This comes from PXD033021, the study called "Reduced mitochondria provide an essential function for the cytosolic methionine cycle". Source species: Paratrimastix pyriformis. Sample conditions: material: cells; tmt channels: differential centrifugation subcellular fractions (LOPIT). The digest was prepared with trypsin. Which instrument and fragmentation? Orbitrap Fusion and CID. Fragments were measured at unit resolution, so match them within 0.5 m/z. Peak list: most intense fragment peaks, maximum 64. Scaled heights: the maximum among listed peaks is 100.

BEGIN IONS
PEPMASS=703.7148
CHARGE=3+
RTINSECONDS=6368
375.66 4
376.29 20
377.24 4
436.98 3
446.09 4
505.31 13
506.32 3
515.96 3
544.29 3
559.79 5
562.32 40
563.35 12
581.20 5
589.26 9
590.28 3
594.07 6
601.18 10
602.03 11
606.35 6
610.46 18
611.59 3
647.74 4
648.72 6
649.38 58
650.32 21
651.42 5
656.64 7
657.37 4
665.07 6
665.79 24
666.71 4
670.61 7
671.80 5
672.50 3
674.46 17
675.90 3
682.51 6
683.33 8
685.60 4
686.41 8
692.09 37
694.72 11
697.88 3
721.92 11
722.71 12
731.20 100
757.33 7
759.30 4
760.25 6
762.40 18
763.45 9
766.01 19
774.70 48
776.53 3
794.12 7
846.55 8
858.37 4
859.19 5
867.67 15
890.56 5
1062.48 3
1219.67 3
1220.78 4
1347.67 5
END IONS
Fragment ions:
376.29  y1
377.24  y1 M+1
505.31  y2
506.32  y2 M+1
544.29  y3-H2O
559.79  b9++
562.32  y3
563.35  y3 M+1
589.26  b3
590.28  b3 M+1
610.46  b10++
649.38  y4
650.32  y4 M+1
665.79  b11-H2O++ or b11-NH3++
674.46  b11++
675.90  y11++
721.92  b12-H2O++
731.20  b12++
762.40  y5
763.45  y5 M+1
774.70  b13++
846.55  b6
867.67  b15++
890.56  y6
1219.67  b10
1347.67  b11
What it could be:
- (tmt)-LMDLGSTNGTQISGEK(tmt) (confident, 99%)
Precursor mass error: +1.7 ppm
Share of listed intensity explained: 65%
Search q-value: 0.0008
Source protein: Smad nuclear-interacting protein 1 (PAPYR_4393, A0ABQ8UNQ1)
Species: Paratrimastix pyriformis
Order taken from the database: L1-D3, L4-G5, T7-G9